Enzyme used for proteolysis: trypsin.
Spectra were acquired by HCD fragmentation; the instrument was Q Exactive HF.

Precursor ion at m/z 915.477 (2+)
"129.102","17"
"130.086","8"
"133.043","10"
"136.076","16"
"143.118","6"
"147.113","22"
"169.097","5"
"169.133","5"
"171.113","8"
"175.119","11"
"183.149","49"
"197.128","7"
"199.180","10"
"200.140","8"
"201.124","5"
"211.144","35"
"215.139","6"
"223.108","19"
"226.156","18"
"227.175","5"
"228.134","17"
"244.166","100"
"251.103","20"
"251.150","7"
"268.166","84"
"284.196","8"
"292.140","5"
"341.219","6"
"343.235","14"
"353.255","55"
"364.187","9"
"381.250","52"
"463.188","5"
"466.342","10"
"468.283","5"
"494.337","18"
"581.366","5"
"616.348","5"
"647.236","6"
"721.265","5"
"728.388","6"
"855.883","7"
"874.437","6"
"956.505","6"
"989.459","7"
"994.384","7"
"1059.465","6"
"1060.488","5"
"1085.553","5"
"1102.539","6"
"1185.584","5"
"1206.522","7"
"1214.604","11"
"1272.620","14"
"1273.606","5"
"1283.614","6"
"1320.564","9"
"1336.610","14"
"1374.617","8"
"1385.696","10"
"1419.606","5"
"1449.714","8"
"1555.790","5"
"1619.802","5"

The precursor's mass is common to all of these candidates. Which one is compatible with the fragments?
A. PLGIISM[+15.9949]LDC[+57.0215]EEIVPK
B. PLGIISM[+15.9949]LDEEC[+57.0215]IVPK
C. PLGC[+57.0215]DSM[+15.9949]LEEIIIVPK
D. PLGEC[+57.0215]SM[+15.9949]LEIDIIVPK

B; PLGIISM[+15.9949]LDEEC[+57.0215]IVPK.

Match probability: 99%
Ion assignments:
244.166 → y2
268.166 → b3
353.255 → a4
381.250 → b4
183.149 → a2
211.144 → b2
147.113 → y1
494.337 → b5
226.156 → y2-H2O
129.102 → y1-H2O
1336.610 → y11
1272.620 → y11-CH4SO
343.235 → y3
1214.604 → b11
199.180 → internal-II-CO
133.043 → imm(C(cam))
466.342 → a5
1385.696 → y12-CH4SO
1449.714 → y12
284.196 → internal-LGI
130.086 → y1-NH3
171.113 → internal-LG
1374.617 → b12
989.459 → y8
197.128 → internal-VP
1102.539 → y9
143.118 → internal-LG-CO
956.505 → b9
874.437 → y7
1085.553 → b10
201.124 → internal-IS
463.188 → internal-SM[+15.9949]LD
581.366 → b6
227.175 → internal-II
169.133 → internal-VP-CO
1185.584 → y10-CH4SO
1619.802 → y14
616.348 → y5